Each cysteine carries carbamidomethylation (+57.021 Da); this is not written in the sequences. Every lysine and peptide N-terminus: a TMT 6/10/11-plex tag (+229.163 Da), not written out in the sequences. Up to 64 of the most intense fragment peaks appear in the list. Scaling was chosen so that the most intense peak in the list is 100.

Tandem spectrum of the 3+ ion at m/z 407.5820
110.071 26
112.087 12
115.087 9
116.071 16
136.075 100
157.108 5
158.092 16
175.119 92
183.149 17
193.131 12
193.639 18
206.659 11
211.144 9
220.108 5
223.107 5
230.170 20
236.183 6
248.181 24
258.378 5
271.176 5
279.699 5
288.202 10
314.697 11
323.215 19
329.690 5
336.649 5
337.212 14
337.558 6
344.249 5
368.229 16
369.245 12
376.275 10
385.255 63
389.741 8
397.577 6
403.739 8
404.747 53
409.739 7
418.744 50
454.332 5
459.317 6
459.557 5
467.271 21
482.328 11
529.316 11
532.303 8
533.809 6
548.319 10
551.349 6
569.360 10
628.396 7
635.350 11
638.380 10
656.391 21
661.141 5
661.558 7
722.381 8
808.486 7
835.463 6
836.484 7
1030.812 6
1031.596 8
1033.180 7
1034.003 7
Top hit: RLSSYPIR [confident, 99%]
Formula: C52[13C]4H94N15[15N]O14
Precursor error: +0.1 ppm
Intensity explained: 61%
Species: Mus musculus
Peaks accounted for:
110.071 26 unassigned
112.087 12 imm(R-17)
115.087 9 unassigned
116.071 16 unassigned
136.075 100 imm(Y)
157.108 5 y1-18
158.092 16 y1-17
175.119 92 y1
183.149 17 internal PI-28
193.131 12 y3^2
193.639 18 b1^2
206.659 11 unassigned
211.144 9 internal PI
220.108 5 unassigned
223.107 5 unassigned
230.170 20 cleaved tag
236.183 6 unassigned
248.181 24 unassigned
258.378 5 unassigned
271.176 5 y2-17
279.699 5 unassigned
288.202 10 y2
314.697 11 unassigned
323.215 19 unassigned
329.690 5 unassigned
336.649 5 unassigned
337.212 14 b4^2
337.558 6 unassigned
344.249 5 unassigned
368.229 16 y3-17
369.245 12 unassigned
376.275 10 unassigned
385.255 63 y3
389.741 8 unassigned
397.577 6 unassigned
403.739 8 unassigned
404.747 53 unassigned
409.739 7 b5-18^2
418.744 50 b5^2
454.332 5 unassigned
459.317 6 unassigned
459.557 5 unassigned
467.271 21 b6^2
482.328 11 b2-17
529.316 11 unassigned
532.303 8 unassigned
533.809 6 unassigned
548.319 10 y4
551.349 6 unassigned
569.360 10 b3-17
628.396 7 unassigned
635.350 11 y5
638.380 10 unassigned
656.391 21 b4-17
661.141 5 unassigned
661.558 7 unassigned
722.381 8 y6
808.486 7 a5
835.463 6 y7
836.484 7 b5
1030.812 6 unassigned
1031.596 8 unassigned
1033.180 7 unassigned
1034.003 7 unassigned

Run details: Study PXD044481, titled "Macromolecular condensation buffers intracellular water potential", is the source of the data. Organism: Mus musculus. Sample conditions: material: primary lung fibroblasts; tmt channels: control, hypoosmotic, hyperosmotic, low temperature, high temperature (duplicates) mixed in one run. Proteins were digested with trypsin. Setup: Q Exactive, HCD.